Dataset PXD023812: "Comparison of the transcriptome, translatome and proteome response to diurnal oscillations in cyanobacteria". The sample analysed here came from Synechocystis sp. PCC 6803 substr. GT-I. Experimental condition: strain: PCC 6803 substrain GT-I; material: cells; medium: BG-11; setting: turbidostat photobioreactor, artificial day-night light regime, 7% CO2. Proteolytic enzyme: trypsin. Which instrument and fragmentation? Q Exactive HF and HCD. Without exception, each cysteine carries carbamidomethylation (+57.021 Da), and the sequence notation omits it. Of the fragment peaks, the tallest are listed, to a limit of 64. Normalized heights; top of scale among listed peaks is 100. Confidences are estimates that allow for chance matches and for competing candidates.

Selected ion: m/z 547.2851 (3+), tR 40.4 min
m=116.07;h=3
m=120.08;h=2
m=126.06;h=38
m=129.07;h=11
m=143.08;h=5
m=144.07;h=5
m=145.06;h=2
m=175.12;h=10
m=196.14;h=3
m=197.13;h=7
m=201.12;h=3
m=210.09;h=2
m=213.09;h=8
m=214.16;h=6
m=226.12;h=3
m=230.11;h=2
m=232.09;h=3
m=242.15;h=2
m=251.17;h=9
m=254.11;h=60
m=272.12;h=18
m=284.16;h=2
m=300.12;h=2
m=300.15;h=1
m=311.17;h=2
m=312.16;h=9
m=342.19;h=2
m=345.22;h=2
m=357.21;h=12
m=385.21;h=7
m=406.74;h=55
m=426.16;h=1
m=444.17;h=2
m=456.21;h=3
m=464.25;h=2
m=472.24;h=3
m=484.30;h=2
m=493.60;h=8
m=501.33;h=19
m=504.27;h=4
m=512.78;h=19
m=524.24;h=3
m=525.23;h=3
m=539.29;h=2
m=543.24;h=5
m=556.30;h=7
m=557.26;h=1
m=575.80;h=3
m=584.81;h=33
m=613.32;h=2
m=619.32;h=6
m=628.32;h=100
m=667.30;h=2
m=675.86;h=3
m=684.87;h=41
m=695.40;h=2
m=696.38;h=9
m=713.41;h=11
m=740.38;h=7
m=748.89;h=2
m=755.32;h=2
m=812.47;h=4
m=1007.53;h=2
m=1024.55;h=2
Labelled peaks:
m/z 175.12: y1 +R
m/z 501.33: y4 +LGR
m/z 251.17: y4(2+)
m/z 713.41: y6 +PD
m/z 357.21: y6(2+)
m/z 812.47: y7 +V
m/z 406.74: y7(2+)
m/z 464.25: y8(2+) +D
m/z 1024.55: y9 +P
m/z 512.78: y9(2+)
m/z 556.30: y10(2+) +S
m/z 584.81: y11(2+) +G
m/z 628.32: y12(2+) +S
m/z 684.87: y13(2+) +I
m/z 748.89: y14(2+) +Q
m/z 144.07: b1 +[+42.0106]-T
m/z 272.12: b2 +Q
m/z 385.21: b3 +I
m/z 472.24: b4 +S
m/z 484.30: y4-NH3
m/z 695.40: y6-H2O
m/z 696.38: y6-NH3
m/z 1007.53: y9-NH3
m/z 504.27: y9-NH3(2+)
m/z 575.80: y11-H2O(2+)
m/z 619.32: y12-H2O(2+)
m/z 675.86: y13-H2O(2+)
m/z 740.38: y14-NH3(2+)
m/z 254.11: b2-H2O
m/z 116.07: a1
m/z 145.06: SG internal
m/z 197.13: VP internal
m/z 201.12: IS internal
m/z 213.09: PD internal
m/z 214.16: QI-CO internal
m/z 232.09: SGS internal
m/z 242.15: QI internal
m/z 300.12: SPD internal
m/z 312.16: PDV internal
m/z 524.24: PDVPD internal
m/z 539.29: PDLGR internal
Plausible peptides:
  [+42.0106]-TQISGSPDVPDLGRR	0.99
Chemical formula: C68H114N22O25 | Calculated monoisotopic mass: 1638.8325 Da | Share of listed intensity explained: 83% | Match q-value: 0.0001 | Protein match: Cytochrome b6-f complex iron-sulfur subunit 2 (petC2, P26290) | Position in protein: 2-16